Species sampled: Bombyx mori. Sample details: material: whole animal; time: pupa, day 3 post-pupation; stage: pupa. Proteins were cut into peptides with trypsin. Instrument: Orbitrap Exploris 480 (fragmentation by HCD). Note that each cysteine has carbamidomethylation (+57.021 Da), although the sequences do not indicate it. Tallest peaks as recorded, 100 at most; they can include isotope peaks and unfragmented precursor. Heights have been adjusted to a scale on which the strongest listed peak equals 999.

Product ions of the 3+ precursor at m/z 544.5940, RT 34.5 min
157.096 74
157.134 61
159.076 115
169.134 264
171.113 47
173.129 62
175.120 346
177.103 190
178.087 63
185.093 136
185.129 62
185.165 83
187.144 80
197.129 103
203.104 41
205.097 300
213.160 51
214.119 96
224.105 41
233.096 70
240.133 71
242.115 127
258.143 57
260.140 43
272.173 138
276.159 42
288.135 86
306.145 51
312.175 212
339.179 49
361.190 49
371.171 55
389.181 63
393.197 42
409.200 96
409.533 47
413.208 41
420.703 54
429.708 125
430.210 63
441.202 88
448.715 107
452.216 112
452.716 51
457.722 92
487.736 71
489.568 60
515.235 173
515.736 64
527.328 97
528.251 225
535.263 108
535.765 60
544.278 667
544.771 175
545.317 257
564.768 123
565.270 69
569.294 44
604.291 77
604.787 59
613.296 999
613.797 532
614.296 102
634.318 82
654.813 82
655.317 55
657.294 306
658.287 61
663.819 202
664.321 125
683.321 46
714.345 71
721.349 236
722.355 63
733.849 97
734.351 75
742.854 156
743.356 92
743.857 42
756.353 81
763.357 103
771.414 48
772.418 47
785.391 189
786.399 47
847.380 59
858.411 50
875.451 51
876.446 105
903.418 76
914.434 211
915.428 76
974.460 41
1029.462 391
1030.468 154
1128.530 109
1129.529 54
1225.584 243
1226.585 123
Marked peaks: y1 +R 175.120, y2 +H 312.175, y4 +SE 528.251, y5 +E 657.294, y6 +K 785.391, y6^2 393.197, y7 +E 914.434, y7^2 457.722, y8 +D 1029.462, y8^2 515.235, y9 +V 1128.530, y9^2 564.768, y10 +P 1225.584, y10^2 613.296, y11^2 +T 663.819, y12^2 +T 714.345, y13^2 +G 742.854, b2 +FG 205.097, b3 +T 306.145, b8 847.380, y7-H2O^2 448.715, y10-H2O^2 604.291, y11-H2O^2 654.813, y13-H2O^2 733.849, b3-H2O 288.135, b4-H2O 389.181, a2 177.103, internal GT 159.076, internal PV-CO 169.134, internal TT-H2O 185.093, internal PV 197.129, internal TT 203.104, internal EK-H2O 240.133, internal EK 258.143, internal PVDEK 569.294, y8^2 M+1 515.736, y9^2 M+1 565.270, y10-H2O^2 M+1 604.787, y10^2 M+1 613.797, y10^2 M+2 614.296, y11-H2O^2 M+1 655.317, y11^2 M+1 664.321, y13-H2O^2 M+1 734.351, y13^2 M+1 743.356, y13^2 M+2 743.857, y6 M+1 786.399, y8 M+1 1030.468, y9 M+1 1129.529, y10 M+1 1226.585
Proposed peptide: FGTTPVDEKESEHR 0.99
Bond coverage: 12 of 13; Cleavage: one end was not made by the enzyme; Stretches of unproven order: S11-E12